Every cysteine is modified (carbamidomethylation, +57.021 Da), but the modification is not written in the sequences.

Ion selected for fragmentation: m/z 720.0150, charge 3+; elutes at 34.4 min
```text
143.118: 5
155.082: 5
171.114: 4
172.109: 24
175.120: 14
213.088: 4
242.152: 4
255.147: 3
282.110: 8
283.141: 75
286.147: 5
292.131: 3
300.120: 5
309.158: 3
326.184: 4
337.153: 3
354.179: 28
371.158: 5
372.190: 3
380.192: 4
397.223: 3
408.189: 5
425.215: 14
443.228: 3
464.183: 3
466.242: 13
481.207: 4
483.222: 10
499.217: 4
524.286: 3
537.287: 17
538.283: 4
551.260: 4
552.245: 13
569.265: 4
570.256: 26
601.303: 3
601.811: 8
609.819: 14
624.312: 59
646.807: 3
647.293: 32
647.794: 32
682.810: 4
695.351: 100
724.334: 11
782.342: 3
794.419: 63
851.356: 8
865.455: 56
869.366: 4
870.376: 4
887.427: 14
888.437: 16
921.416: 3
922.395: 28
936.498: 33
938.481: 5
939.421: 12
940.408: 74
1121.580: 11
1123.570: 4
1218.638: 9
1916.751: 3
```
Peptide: SPN[+0.9840]AGAAPDSAPGQAAVASAYQR, 0.99
Modified residues: deamidation on N3
Formula: C90H140N28O34
Calculated mass: 2157.0087 Da
Mass error: +6.7 ppm
Bond coverage: 16 of 22
Protein match: Phenylethanolamine N-methyltransferase (PNMT, P11086)
Location: 7-29
Species: Homo sapiens
Order taken from the database: S1-N3, G5-A6, P8-D9, G13-Q14, Y21-Q22
Ions assigned:
```text
143.118: 5 [internal AV-CO]
155.082: 5 [internal PG]
171.114: 4 [internal AV]
172.109: 24 [unassigned]
175.120: 14 [y_1]
213.088: 4 [internal PN[+0.9840]]
242.152: 4 [internal AAV]
255.147: 3 [unassigned]
282.110: 8 [b_3-H2O]
283.141: 75 [internal PGQ]
286.147: 5 [unassigned]
292.131: 3 [internal YQ]
300.120: 5 [b_3]
309.158: 3 [unassigned]
326.184: 4 [unassigned]
337.153: 3 [unassigned]
354.179: 28 [internal APGQ]
371.158: 5 [b_4]
372.190: 3 [unassigned]
380.192: 4 [unassigned]
397.223: 3 [unassigned]
408.189: 5 [unassigned]
425.215: 14 [internal PGQAA]
443.228: 3 [unassigned]
464.183: 3 [unassigned]
466.242: 13 [y_3]
481.207: 4 [b_6-H2O]
483.222: 10 [internal PN[+0.9840]AGAA]
499.217: 4 [b_6]
524.286: 3 [internal PGQAAV]
537.287: 17 [y_4]
538.283: 4 [unassigned]
551.260: 4 [unassigned]
552.245: 13 [b_7-H2O]
569.265: 4 [unassigned]
570.256: 26 [b_7]
601.303: 3 [y_12-NH3++]
601.811: 8 [unassigned]
609.819: 14 [y_12++]
624.312: 59 [y_5]
646.807: 3 [unassigned]
647.293: 32 [unassigned]
647.794: 32 [unassigned]
682.810: 4 [unassigned]
695.351: 100 [y_6]
724.334: 11 [unassigned]
782.342: 3 [b_9]
794.419: 63 [y_7]
851.356: 8 [b_10-H2O]
865.455: 56 [y_8]
869.366: 4 [b_10]
870.376: 4 [b_10 isotope]
887.427: 14 [unassigned]
888.437: 16 [unassigned]
921.416: 3 [unassigned]
922.395: 28 [b_11-H2O]
936.498: 33 [y_9]
938.481: 5 [unassigned]
939.421: 12 [unassigned]
940.408: 74 [b_11]
1121.580: 11 [y_11]
1123.570: 4 [unassigned]
1218.638: 9 [y_12]
1916.751: 3 [unassigned]
```

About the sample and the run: The sample was taken from Homo sapiens. Proteins were subjected to digestion with trypsin. Method used for fragmentation: HCD.